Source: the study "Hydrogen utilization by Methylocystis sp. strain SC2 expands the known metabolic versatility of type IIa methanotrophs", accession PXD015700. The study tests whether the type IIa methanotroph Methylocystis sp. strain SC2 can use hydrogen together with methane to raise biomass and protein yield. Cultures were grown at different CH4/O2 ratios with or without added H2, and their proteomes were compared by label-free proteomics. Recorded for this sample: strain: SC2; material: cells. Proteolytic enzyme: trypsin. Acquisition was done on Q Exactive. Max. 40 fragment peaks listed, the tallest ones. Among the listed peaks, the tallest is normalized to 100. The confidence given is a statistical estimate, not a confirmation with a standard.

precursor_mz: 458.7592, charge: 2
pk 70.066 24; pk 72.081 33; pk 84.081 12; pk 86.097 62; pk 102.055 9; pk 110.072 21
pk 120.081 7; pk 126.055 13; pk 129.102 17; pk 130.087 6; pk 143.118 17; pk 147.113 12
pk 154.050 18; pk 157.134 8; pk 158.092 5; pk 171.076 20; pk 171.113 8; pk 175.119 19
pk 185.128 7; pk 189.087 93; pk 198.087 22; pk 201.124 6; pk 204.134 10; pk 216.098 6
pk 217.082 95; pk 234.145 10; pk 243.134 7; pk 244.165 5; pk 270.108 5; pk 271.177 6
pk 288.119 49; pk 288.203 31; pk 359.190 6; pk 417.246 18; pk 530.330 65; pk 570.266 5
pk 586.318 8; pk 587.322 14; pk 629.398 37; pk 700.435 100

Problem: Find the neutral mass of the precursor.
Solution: 915.504 Da, the result of (m/z minus 1.00728) times 2.

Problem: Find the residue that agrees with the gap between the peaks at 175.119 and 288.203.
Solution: The separation is 113.084, consistent with leucine or isoleucine (L/I) at residue mass 113.084.

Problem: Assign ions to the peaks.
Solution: {"imm V": 72.081, "imm L/I": 86.097, "imm E": 102.055, "int AV-28": 143.118, "y1-17": 158.092, "int AV": 171.113, "y1": 175.119, "a2": 189.087, "b2": 217.082, "int LE": 243.134, "b3-18": 270.108, "y2-17": 271.177, "b3": 288.119, "y2": 288.203, "y3": 417.246, "y4": 530.330, "y5": 629.398, "y6": 700.435}

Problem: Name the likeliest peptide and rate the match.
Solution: SEAVLELR
P(correct): 99%

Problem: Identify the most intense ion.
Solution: The ion at m/z 700.435 is y6, corresponding to the last 6 residues (AVLELR), charge 1+.